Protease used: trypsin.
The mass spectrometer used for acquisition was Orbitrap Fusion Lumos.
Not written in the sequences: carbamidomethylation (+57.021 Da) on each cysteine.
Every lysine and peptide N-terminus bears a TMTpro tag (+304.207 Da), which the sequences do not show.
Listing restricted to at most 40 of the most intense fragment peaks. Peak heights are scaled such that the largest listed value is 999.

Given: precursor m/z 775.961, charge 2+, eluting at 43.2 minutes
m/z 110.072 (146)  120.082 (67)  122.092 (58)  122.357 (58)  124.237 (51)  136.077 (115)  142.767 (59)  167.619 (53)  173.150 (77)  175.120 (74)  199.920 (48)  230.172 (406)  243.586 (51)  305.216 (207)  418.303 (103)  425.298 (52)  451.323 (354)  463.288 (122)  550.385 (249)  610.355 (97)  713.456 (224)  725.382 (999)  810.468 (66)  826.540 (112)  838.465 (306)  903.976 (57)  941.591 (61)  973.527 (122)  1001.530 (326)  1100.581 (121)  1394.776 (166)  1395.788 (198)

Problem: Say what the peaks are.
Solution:
120.082: imm F
136.077: imm Y
305.216: tag ion
451.323: y1+
463.288: b2+
550.385: y2+
610.355: b3+
713.456: y3+
725.382: b4+
810.468: a5+
826.540: y4+
838.465: b5+
1001.530: b6+

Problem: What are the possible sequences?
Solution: {"GTFDIYVK": "very high, 99%"}